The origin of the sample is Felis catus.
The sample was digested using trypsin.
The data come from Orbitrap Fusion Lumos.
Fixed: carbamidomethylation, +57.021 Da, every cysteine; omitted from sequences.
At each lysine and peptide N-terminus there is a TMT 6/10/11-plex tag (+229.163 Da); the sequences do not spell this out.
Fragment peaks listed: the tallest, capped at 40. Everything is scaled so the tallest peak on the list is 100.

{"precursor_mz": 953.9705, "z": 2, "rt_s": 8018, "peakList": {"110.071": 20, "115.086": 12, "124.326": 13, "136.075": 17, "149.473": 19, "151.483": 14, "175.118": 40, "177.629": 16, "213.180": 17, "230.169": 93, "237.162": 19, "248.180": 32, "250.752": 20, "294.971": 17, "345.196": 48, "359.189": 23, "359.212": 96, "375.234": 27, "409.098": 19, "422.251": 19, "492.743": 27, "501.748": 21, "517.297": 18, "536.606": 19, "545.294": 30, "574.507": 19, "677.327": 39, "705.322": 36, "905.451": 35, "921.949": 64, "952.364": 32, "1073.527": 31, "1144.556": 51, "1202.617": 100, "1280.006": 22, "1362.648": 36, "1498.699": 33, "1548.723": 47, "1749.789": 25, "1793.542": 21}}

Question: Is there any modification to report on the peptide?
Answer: Negative.

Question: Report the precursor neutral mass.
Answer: A neutral mass of 1905.926 Da follows from (m/z − 1.00728) × 2.

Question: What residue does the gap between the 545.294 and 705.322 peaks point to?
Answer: Between the peaks lies a gap of 160.028, matching cysteine (C) with carbamidomethylation, for which the residue mass is 160.031.

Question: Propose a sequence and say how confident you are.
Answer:
- EWCPSLAAMQESLR	secure

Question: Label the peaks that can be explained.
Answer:
m/z 1202.617: y11
m/z 359.212: b1
m/z 230.169: tag ion
m/z 1144.556: b8
m/z 1548.723: y13
m/z 175.118: y1
m/z 677.327: a3
m/z 1362.648: y12
m/z 705.322: b3
m/z 905.451: y8
m/z 1073.527: b7
m/z 545.294: b2
m/z 375.234: y3
m/z 517.297: a2

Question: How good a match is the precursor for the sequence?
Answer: The deviation from the calculated m/z of 953.9713 is -0.8 ppm.

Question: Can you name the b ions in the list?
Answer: b1, b2, b3, b7 and b8.

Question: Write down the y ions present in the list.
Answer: y1, y3, y8, y11, y12 and y13.

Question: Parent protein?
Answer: Large ribosomal subunit protein mL64 (GADD45GIP1, A0ABI8AS52), residues 91 to 104.